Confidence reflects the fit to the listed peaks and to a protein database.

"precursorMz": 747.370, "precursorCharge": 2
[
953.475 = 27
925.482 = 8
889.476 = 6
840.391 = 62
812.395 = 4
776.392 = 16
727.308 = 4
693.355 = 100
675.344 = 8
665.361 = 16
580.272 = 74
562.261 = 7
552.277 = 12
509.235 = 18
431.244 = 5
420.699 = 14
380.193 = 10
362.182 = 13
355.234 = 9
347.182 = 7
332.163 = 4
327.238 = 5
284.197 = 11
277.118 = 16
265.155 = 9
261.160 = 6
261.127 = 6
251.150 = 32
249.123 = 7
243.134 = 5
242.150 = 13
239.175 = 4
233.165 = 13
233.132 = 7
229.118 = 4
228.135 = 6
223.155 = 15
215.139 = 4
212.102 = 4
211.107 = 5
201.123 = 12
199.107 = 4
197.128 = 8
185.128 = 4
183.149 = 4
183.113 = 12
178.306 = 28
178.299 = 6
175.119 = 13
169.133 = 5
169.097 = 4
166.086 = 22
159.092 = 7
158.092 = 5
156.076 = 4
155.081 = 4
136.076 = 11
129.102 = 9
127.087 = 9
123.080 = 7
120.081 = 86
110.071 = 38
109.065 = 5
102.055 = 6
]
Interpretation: HLEEAIM(ox)LFEVF (prob. 0.99)
Elemental formula: C70H104N14O20S
Calculated monoisotopic mass: 1492.7272 Da
Intensity explained: 77%
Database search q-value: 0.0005
Measured neutral mass: 1492.725 Da
Specificity: one end was not made by the enzyme
Assigned peaks: y1 (166.09), y2 (265.16), b2 (251.15), b3 (380.19), b4 (509.24), b5 (580.27), b6 (693.36), b6++ (347.18), b7 (840.39), b7++ (420.70), b8 (953.48), b3-H2O (362.18), b5-H2O (562.26), b6-H2O (675.34), b7-CH4SO (776.39), b8-CH4SO (889.48), a2 (223.16), a5 (552.28), a6 (665.36), a7 (812.40), a8 (925.48), internal AI (185.13), internal EV-CO (201.12), internal EV-H2O (211.11), internal LE-CO (215.14), internal EV (229.12), internal IM(ox)-CO (233.13), internal LF-CO (233.17), internal LE (243.13), internal FE-CO (249.12), internal IM(ox) (261.13), internal LF (261.16), internal FE (277.12), internal AIM(ox) (332.16), immonium E (102.06), immonium H (110.07), immonium F (120.08)

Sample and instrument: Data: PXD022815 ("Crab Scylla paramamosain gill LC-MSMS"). Organism of origin: Scylla paramamosain. Protein cleavage by trypsin. Instrument: Orbitrap Fusion Lumos (fragmentation by HCD).